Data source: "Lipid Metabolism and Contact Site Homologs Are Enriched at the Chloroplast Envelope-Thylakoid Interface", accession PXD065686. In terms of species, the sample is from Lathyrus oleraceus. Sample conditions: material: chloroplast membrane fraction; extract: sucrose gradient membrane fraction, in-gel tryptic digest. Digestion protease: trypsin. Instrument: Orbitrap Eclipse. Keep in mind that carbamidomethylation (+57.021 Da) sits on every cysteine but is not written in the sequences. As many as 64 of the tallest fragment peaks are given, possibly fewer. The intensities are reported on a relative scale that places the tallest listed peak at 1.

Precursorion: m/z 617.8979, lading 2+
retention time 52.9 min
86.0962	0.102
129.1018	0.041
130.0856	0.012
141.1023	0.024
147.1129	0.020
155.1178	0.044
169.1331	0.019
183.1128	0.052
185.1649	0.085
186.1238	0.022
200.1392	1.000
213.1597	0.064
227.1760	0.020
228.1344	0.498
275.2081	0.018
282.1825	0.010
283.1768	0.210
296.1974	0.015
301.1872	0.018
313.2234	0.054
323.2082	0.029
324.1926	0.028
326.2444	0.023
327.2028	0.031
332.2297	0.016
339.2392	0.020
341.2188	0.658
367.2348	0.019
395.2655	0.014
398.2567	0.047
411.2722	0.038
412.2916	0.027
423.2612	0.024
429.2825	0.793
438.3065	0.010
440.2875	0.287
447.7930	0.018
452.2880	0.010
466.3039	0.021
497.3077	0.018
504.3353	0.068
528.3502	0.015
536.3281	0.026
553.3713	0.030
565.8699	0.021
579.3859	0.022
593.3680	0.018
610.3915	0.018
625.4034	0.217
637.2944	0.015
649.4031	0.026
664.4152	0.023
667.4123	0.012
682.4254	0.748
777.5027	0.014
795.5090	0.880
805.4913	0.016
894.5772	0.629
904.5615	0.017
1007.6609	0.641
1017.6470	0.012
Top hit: NILVIGPVPGKK - very strong, 99%
Chemical formula: C58H103N15O14; Precursor mass error: +0.3 ppm; Matched intensity: 94%; Bond coverage: 10 of 11; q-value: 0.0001; Source protein: Cytochrome f (petA, P00155); Protein positions: 146-157; Measured neutral mass: 1233.781 Da; Order not shown by the fragments: N1-I2
Assignments: 86.0962 imm(L/I) | 129.1018 y1-H2O | 130.0856 y1-NH3 | 147.1129 y1 | 185.1649 int(LV-CO) | 186.1238 int(GK) | 200.1392 a2 | 213.1597 int(LV) | 227.1760 int(IL) | 228.1344 b2 | 275.2081 y2 | 283.1768 int(PGK) | 313.2234 a3 | 323.2082 b3-H2O | 324.1926 b3-NH3 | 326.2444 int(ILV) | 332.2297 y3 | 341.2188 b3 | 367.2348 int(VIGP) | 398.2567 y8(2+) | 411.2722 y4-H2O | 412.2916 a4 | 423.2612 b4-NH3 | 429.2825 y4 | 440.2875 b4 | 447.7930 y9(2+) | 504.3353 y10(2+) | 528.3502 y5 | 536.3281 b11-NH3(2+) | 553.3713 b5 | 593.3680 b6-NH3 | 610.3915 b6 | 625.4034 y6 | 682.4254 y7 | 795.5090 y8 | 894.5772 y9 | 1007.6609 y10